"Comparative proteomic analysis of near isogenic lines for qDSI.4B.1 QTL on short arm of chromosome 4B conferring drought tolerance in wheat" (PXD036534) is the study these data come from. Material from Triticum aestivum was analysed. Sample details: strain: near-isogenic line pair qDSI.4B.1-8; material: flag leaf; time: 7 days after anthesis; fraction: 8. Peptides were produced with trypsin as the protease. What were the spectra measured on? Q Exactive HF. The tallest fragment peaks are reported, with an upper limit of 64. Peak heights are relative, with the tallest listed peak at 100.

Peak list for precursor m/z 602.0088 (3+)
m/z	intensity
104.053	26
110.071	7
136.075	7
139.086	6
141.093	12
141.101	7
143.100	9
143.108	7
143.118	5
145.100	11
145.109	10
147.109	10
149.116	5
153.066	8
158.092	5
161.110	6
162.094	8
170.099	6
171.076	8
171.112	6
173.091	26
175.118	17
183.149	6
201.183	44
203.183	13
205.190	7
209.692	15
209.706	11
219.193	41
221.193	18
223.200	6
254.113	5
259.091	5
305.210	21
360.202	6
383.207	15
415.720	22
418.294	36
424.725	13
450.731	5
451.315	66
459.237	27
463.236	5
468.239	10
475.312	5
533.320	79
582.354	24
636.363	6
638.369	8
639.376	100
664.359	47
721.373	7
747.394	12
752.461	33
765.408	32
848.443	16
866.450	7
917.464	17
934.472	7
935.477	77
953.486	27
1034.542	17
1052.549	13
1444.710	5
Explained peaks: 104.053 (immonium M), 143.118 (int LG-CO), 171.112 (int LG), 305.210 (cleaved tag), 418.294 (b1), 451.315 (y1), 533.320 (b2), 582.354 (y2), 636.363 (a3), 639.376 (y3), 664.359 (b3), 747.394 (b4-H2O), 752.461 (y4), 765.408 (b4), 848.443 (b5-H2O), 866.450 (b5), 935.477 (b6-H2O), 953.486 (b6), 1034.542 (b7-H2O), 1052.549 (b7)
Proposed sequence: [+304.2054]-IDMTTSVLGMK[+304.2054]
Probability correct: 99%
PTMs: an iTRAQ 8-plex tag on the N-terminus and an iTRAQ 8-plex tag on K11
Molecular formula: C64[13C]14H138N18[15N]2O23S2
Calculated mass: 1803.0096 Da
Share of listed intensity explained: 57%
Bonds covered: 10 of 10
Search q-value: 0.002
Neutral mass: 1803.005 Da
Specificity: one end was not made by the enzyme